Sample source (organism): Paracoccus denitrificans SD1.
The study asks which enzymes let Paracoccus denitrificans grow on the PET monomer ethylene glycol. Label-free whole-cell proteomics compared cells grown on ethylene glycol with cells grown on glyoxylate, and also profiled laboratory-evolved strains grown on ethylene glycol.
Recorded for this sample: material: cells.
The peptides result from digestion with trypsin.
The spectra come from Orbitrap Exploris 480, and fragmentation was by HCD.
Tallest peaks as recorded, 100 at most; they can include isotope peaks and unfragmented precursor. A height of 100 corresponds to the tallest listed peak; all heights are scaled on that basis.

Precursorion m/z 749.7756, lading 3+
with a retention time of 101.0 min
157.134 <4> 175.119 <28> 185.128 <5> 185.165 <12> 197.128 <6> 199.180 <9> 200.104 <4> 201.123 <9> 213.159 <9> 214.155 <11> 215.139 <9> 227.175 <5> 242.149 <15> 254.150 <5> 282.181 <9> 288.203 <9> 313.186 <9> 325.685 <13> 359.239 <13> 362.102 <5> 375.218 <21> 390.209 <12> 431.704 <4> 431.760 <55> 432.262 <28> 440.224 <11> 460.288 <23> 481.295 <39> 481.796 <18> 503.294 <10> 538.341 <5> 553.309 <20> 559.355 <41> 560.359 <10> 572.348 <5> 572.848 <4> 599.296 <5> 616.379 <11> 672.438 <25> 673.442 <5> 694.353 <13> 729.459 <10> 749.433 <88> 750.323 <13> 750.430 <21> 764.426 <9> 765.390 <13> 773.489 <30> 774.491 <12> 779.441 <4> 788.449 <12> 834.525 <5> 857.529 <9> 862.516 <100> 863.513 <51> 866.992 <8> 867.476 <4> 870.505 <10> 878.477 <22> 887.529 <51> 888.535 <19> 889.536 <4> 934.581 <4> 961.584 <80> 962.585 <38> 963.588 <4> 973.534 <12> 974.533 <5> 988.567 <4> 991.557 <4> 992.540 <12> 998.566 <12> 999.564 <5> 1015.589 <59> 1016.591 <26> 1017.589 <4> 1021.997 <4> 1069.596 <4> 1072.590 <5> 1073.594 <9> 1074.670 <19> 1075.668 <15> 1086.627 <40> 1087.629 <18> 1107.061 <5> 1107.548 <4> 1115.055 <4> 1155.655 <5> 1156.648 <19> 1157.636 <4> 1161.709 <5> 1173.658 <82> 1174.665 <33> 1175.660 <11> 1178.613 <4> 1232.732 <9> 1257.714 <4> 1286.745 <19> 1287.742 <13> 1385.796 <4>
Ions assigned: 175.119: y1 +R; 288.203: y2 +I; 359.239: y3 +A; 460.288: y4 +T; 559.355: y5 +V; 672.438: y6 +I; 773.489: y7 +T; 887.529: y8 +N; 1015.589: y9 +Q; 1086.627: y10 +A; 1173.658: y11 +S; 1286.745: y12 +I; 440.224: b4; 553.309: b5 +L; 325.685: b6(2+) +P; 375.218: b7(2+) +V; 862.516: b8 +I; 431.760: b8(2+); 961.584: b9 +V; 481.295: b9(2+); 1074.670: b10 +I; 1161.709: b11 +S; 1232.732: b12 +A; 788.449: b15(2+) +QNT; 870.505: y8-17; 998.566: y9-17; 1069.596: y10-17; 1155.655: y11-18; 572.348: b11-18(2+); 779.441: b15-18(2+); 834.525: a8; 157.134: internal AI-28; 185.128: internal AI; 185.165: internal VI-28; 197.128: internal PV; 200.104: internal AQ; 201.123: internal IS; 213.159: internal VI; 215.139: internal TI; 432.262: b8(2+) 13C; 481.796: b9(2+) 13C; 560.359: y5 13C; 572.848: b11-18(2+) 13C; 673.442: y6 13C; 774.491: y7 13C; 863.513: b8 13C; 888.535: y8 13C; 889.536: y8 13C2; 962.585: b9 13C; 963.588: b9 13C2; 999.564: y9-17 13C; 1016.591: y9 13C; 1017.589: y9 13C2; 1075.668: b10 13C; 1087.629: y10 13C; 1174.665: y11 13C; 1175.660: y11 13C2; 1287.742: y12 13C
Proposed sequence: ARPDLPVIVISAQNTIVTAIR - secure
PTMs: none; Molecular formula: C100H175N29O29; Monoisotopic mass: 2246.3111 Da; Share of listed intensity explained: 74%; Backbone bonds with an ion: 17 of 20; Organism: Paracoccus denitrificans; Order taken from the database: A1-D4
Further peaks fit a co-eluting peptide: DMDFLLAGDVFTR, charge 2, m/z 750.36; its peaks: 362.102: b3; 694.353: y6; 765.390: y7; 878.477: y8; 991.557: y9